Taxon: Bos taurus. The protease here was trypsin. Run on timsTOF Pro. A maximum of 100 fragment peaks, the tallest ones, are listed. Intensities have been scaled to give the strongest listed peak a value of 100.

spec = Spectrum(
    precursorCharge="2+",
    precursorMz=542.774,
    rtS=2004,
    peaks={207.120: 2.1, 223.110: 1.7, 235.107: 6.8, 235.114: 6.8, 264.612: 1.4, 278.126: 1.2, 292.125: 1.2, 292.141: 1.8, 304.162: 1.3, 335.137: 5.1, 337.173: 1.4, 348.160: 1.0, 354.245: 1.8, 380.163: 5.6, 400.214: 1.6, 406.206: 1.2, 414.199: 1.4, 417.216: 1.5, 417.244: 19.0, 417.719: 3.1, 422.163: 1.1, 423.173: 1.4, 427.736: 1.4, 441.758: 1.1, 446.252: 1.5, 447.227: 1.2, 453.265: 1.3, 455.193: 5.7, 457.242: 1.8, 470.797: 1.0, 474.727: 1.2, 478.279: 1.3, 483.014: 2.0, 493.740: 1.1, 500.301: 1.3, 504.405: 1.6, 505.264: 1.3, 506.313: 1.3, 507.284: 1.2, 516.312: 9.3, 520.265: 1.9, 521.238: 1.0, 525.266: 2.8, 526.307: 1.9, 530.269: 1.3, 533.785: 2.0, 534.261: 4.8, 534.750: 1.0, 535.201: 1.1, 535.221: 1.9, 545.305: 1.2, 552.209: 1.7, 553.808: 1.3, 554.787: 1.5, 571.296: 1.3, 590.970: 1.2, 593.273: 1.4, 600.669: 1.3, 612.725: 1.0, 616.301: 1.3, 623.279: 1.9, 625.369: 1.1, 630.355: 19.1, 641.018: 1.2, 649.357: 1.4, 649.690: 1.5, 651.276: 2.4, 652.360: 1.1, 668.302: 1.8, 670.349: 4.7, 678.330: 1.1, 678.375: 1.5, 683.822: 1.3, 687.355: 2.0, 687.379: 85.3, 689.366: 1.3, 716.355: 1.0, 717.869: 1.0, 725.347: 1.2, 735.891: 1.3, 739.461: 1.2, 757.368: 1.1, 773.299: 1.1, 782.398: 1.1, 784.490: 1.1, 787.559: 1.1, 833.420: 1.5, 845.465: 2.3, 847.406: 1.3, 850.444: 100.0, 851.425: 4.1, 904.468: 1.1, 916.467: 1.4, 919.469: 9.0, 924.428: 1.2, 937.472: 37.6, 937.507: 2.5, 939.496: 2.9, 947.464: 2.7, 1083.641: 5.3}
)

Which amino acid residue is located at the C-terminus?
R, that is, arginine.

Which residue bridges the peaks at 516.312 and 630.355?
The residue mass of asparagine (N) is 114.043, which matches the gap of 114.043.

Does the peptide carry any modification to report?
Negative.

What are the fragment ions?
850.444 -> y_7 | 687.379 -> y_6 | 937.472 -> y_8 | 630.355 -> y_5 | 417.244 -> y_3 | 516.312 -> y_4 | 919.469 -> y_8-H2O | 235.107 -> b_2 | 455.193 -> b_4 | 380.163 -> b_3-H2O | 335.137 -> int. YGN | 534.261 -> parent-NH3++ | 670.349 -> y_6-NH3 | 651.276 -> b_6-NH3 | 668.302 -> b_6 | 552.209 -> b_5-NH3 | 400.214 -> y_3-NH3 | 417.216 -> y_7-NH3++ | 833.420 -> y_7-NH3 | 304.162 -> y_2 | 422.163 -> int. SYGN

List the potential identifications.
- FSYGNVIER | secure, 99%